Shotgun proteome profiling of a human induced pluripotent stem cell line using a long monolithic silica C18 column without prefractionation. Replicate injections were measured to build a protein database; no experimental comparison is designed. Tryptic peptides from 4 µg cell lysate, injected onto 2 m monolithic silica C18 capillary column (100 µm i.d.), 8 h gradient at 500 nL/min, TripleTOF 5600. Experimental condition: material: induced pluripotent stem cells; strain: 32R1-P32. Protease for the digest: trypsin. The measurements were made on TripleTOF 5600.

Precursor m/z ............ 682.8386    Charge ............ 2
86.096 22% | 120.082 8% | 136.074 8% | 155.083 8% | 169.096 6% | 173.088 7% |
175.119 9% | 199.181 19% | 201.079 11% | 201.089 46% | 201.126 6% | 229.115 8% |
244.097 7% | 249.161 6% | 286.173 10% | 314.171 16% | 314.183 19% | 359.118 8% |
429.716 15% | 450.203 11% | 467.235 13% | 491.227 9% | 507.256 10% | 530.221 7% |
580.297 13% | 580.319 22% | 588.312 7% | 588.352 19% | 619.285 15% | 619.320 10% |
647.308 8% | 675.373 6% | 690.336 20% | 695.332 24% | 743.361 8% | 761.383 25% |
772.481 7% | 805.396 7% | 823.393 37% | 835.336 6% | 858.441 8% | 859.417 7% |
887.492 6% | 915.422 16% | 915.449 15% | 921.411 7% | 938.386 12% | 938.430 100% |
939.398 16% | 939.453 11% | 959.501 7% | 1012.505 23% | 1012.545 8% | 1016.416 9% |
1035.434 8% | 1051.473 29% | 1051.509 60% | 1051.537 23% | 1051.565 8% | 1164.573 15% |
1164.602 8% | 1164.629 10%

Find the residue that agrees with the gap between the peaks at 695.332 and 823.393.
The observed gap, 128.061, agrees with the residue mass of glutamine (Q), 128.059.

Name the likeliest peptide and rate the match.
AEIIDQDLYER
Reliability: 99%

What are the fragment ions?
175.119 → y1
580.319 → y4
695.332 → y5
823.393 → y6
938.430 → y7
1051.509 → y8
1164.602 → y9
647.308 → y10 2+
201.089 → b2
314.171 → b3
450.203 → y3-NH3
805.396 → y6-H2O
921.411 → y7-NH3
286.173 → a3
359.118 → int. DQD
86.096 → imm. L/I
136.074 → imm. Y

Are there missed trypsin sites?
Zero missed sites.

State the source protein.
Epiplakin (EPPK1, P58107), residues 575 to 585.

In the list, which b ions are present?
b2 and b3.